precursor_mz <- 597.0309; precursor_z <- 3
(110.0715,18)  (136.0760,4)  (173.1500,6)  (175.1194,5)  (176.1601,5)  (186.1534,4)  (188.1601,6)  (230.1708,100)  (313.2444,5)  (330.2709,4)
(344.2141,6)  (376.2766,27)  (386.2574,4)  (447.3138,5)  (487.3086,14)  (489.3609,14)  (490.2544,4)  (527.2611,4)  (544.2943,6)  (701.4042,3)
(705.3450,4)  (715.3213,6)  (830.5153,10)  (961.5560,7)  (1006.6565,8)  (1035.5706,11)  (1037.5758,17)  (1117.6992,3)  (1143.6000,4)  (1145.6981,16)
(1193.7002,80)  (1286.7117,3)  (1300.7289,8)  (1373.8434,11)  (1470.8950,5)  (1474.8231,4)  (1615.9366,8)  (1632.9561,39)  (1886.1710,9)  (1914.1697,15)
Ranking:
1) [TMT6plex]-NAEIGNK[TMT6plex]DIK[TMT6plex] (very likely, 90%)
Mods: a TMT 6/10/11-plex tag on the N-terminus, a TMT 6/10/11-plex tag on K7 and a TMT 6/10/11-plex tag on K10; Formula: C70[13C]12H140N17[15N]3O23; Monoisotopic mass: 1788.0714 Da; Backbone bonds with an ion: 4 of 9; Protein: Dolichyl-diphosphooligosaccharide--protein glycosyltransferase subunit STT3B (STT3B, Q8TCJ2); Residues: 743-752; Taxon: Homo sapiens; Neutral mass: 1788.071 Da
Peak identities:
y1: 376.28
y2: 489.36
b1: 344.21
b3: 544.29
b8: 1300.73
tag ion: 230.17

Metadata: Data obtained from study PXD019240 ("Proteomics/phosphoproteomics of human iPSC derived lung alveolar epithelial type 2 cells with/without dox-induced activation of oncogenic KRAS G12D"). In terms of species, the sample is from Homo sapiens. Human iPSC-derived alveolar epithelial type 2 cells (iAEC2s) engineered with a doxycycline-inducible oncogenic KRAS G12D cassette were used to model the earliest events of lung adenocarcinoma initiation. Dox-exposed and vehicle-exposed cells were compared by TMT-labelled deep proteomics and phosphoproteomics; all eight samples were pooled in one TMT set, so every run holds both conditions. Experimental condition: strain: iPSC line with NKX2-1 GFP and SFTPC tdTomato reporters; material: iPSC-derived alveolar epithelial type 2 cells; genotype: doxycycline-inducible KRAS G12D in AAVS1; extract: whole proteome; tmt mix: doxycycline vs vehicle. The protease here was trypsin. Acquisition was done on Q Exactive HF-X. Fragment m/z values are singly charged equivalents where a charge could be assigned, and as recorded otherwise.